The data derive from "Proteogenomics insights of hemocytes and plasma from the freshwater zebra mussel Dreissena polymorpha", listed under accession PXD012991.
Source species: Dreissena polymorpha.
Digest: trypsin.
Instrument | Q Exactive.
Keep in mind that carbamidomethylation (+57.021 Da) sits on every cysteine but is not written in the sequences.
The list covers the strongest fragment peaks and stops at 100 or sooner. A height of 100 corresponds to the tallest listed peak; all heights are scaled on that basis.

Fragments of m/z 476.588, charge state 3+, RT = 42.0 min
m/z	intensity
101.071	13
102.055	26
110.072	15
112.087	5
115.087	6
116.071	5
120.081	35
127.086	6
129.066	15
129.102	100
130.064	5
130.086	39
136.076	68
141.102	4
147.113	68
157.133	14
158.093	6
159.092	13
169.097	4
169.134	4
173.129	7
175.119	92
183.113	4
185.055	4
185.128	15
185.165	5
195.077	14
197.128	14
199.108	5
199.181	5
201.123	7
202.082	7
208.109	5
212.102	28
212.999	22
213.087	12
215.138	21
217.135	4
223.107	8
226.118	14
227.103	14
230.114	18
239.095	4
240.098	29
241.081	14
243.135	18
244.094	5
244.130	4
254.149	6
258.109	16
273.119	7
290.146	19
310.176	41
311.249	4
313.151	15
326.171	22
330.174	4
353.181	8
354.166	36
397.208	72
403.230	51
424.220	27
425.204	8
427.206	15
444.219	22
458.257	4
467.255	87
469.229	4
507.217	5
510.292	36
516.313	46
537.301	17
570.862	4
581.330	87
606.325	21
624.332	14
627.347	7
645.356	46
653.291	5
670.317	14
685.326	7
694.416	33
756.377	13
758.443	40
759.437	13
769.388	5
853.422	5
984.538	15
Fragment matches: 175.12 [y1 +R], 290.15 [y2 +D], 403.23 [y3 +I], 516.31 [y4 +I], 645.36 [y5 +E], 758.44 [y6 +L], 984.54 [y8 +PE], 202.08 [b2 +SN], 330.17 [b3 +K], 444.22 [b4 +N], 670.32 [b6 +PE], 158.09 [y1-NH3], 273.12 [y2-NH3], 627.35 [y5-H2O], 185.06 [b2-NH3], 313.15 [b3-NH3], 653.29 [b6-NH3], 469.23 [int(PELE)], 102.06 [imm(E)], 112.09 [imm(R-NH3)]
Assignment: SNKNPELEIIDR 99%
Modified residues: none
Chemical formula: C60H102N18O22
Theoretical neutral mass: 1426.7416 Da
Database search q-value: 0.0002
Protein match: Disease resistance R13L4/SHOC-2-like LRR domain-containing protein (DPMN_075627, A0A9D4BF28)
Precursor neutral mass: 1426.742 Da
Order not fixed by the main ion series: S1-N2, P5-E6
Looks chimeric with: QEIALSYK (2+, m/z 476.26): 147.11 [y1], 258.11 [b2], 310.18 [y2], 397.21 [y3], 510.29 [y4], 581.33 [y5], 694.42 [y6]